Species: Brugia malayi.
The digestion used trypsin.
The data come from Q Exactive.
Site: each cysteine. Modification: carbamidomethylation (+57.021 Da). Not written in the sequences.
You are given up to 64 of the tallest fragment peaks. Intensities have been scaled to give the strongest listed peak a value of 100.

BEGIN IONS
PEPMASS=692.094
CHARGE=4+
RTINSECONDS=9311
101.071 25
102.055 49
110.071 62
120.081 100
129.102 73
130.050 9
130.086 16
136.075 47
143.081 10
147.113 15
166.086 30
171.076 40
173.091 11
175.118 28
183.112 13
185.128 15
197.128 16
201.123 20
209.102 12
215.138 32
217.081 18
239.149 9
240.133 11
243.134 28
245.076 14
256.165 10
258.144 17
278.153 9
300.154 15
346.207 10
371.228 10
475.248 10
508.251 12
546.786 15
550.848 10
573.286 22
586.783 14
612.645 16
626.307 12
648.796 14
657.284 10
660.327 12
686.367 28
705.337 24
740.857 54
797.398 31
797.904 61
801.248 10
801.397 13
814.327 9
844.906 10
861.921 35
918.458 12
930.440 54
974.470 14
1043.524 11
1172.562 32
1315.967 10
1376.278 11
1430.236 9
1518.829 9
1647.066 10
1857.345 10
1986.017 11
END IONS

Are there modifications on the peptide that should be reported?
Yep: deamidation on N7.

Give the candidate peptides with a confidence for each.
KLESDIN(deam)ELEIALDHANQANAEAQK (almost certain)

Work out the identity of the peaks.
129.102 (y_1-H2O); 110.071 (immonium H); 930.440 (b_8); 740.857 (y_14++); 102.055 (immonium E); 861.921 (y_16++); 1172.562 (b_10); 797.398 (y_15++); 686.367 (b_6); 101.071 (immonium Q); 705.337 (y_13++); 573.286 (b_5); 258.144 (y_2-NH3); 130.086 (y_1-NH3); 612.645 (y_17+++); 147.113 (y_1); 300.154 (int. ALD); 586.783 (b_10++); 648.796 (y_12++); 974.470 (y_18-NH3++); 801.397 (b_7); 660.327 (y_6); 918.458 (y_17++); 1043.524 (b_9); 346.207 (y_3); 475.248 (y_4); 371.228 (b_3)